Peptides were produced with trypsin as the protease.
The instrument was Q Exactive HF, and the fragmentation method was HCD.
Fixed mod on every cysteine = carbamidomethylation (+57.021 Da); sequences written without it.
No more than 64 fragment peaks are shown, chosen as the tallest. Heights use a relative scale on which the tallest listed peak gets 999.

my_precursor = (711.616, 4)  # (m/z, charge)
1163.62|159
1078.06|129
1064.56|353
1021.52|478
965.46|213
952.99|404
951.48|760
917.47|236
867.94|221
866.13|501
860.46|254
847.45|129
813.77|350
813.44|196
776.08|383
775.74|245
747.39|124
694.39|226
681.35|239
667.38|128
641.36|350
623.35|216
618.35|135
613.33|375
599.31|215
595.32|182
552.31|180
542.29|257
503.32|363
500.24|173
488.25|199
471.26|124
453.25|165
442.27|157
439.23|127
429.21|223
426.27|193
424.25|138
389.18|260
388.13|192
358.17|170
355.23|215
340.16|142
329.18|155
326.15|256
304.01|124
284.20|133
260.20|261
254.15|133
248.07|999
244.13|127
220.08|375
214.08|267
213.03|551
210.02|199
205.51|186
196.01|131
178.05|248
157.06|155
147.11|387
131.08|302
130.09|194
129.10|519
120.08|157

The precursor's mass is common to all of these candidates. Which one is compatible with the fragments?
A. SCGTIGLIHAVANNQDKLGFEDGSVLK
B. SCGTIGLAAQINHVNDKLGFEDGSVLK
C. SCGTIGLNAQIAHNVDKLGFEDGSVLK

Answer: A
How many b and y ions does each candidate match? 17 for A, 12 for B and 12 for C.

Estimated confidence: very strong, 99%
Assigned peaks: [(120.08, "imm(F)"), (129.10, "y1-H2O"), (130.09, "y1-NH3"), (147.11, "y1"), (220.08, "a2"), (244.13, "internal-DK"), (248.07, "b2"), (260.20, "y2"), (284.20, "internal-IGL"), (329.18, "internal-GTIG"), (388.13, "b4-H2O"), (503.32, "y5"), (618.35, "y6"), (681.35, "y19+++"), (747.39, "y7"), (775.74, "y22+++"), (776.08, "y22+++ iso1"), (813.44, "y23+++"), (813.77, "y23+++ iso1"), (866.13, "y25+++"), (867.94, "y16++"), (917.47, "y17++"), (951.48, "y9"), (952.99, "y18++"), (1021.52, "y19++"), (1064.56, "y10"), (1078.06, "y20++")]